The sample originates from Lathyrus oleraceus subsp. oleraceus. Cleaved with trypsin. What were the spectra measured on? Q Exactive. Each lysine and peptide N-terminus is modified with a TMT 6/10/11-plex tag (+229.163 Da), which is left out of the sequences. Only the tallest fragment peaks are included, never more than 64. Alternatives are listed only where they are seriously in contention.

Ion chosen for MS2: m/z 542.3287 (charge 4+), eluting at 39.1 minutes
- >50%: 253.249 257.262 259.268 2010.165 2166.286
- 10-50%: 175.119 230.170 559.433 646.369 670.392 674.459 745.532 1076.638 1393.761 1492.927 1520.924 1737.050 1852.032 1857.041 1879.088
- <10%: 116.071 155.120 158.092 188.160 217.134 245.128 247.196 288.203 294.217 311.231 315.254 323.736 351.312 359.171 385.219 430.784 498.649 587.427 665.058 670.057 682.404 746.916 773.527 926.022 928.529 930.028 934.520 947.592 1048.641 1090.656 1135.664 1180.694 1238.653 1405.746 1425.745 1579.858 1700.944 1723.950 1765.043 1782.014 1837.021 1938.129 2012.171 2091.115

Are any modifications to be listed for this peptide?
Negative.

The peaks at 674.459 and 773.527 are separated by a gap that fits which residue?
Gap of 99.068 observed, consistent with residue mass 99.068 for valine (V).

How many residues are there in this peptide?
Number of residues: 13.

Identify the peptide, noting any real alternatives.
1) KSVSSESKPFNLR (near certain)

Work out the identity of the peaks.
158.092 = y1-NH3+; 175.119 = y1+; 230.170 = intact tag; 288.203 = y2+; 294.217 = b1++; 359.171 = internal PFN; 385.219 = y3-NH3+; 430.784 = b4++; 559.433 = a1+; 587.427 = b1+; 646.369 = y5+; 674.459 = b2+; 745.532 = a3+; 746.916 = y11++; 773.527 = b3+; 947.592 = b5+; 1048.641 = a6+; 1076.638 = b6+; 1090.656 = y7+; 1393.761 = y10+; 1492.927 = a8+; 1520.924 = b8+; 1579.858 = y12+; 1737.050 = a10+; 1765.043 = b10+; 1879.088 = b11+; 2166.286 = precursor+

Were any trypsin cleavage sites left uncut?
Yes; the enzyme missed 1, after K1.

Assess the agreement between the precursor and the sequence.
A theoretical m/z of 542.3267 puts the error at +3.7 ppm.

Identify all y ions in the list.
y1, y2, y5, y7, y10, y11 and y12.